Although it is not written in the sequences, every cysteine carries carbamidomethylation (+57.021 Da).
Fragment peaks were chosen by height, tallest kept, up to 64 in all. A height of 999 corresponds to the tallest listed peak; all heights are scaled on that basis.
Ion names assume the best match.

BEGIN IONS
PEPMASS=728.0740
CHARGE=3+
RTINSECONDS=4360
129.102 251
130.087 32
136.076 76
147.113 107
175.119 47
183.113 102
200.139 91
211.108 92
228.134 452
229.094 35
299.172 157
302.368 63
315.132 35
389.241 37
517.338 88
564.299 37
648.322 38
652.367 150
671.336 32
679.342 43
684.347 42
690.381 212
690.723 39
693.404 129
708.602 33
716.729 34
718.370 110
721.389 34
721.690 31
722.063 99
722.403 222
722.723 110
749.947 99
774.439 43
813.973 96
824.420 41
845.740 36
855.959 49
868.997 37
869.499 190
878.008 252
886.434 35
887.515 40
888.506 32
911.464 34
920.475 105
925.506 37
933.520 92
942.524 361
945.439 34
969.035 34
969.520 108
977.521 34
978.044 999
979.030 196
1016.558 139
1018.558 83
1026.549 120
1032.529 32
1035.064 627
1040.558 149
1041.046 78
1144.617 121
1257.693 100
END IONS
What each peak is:
y1 +K	147.113
y3 +LE	389.241
y4 +K	517.338
y6 +QE	774.439
y7 +L	887.515
y8 +E	1016.558
y9 +Q	1144.617
y10 +I	1257.693
y11(2+) +K	693.404
y12(2+) +L	749.947
y13(2+) +Q	813.973
y14(2+) +Q	878.008
y15(2+) +E	942.524
y16(2+) +A	978.044
y16(3+)	652.367
y17(2+) +N	1035.064
y17(3+)	690.381
b2 +IN	228.134
b3 +A	299.172
b8	925.506
b17(2+)	1018.558
y1-H2O	129.102
y1-NH3	130.087
y7-H2O	869.499
y9-NH3(2+)	564.299
y14-H2O(2+)	868.997
y15-H2O(2+)	933.520
y16-H2O(2+)	969.035
y16-NH3(2+)	969.520
y17-NH3(2+)	1026.549
b2-NH3	211.108
a2	200.139
precursor-H2O(3+)	722.063
precursor-NH3(3+)	722.403
internal NAE	315.132
Candidate: INAEQQLKIQELQEKLEK (prob. 99%)
Modified residues: none
Elemental formula: C95H164N26O32
Calculated monoisotopic mass: 2181.2005 Da
Mass error: -0.1 ppm
Share of listed intensity explained: 77%

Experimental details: Species of origin: Homo sapiens. Sample conditions: material: cultured breast cancer cells. For digestion, trypsin was used. MS/MS fragmentation: HCD.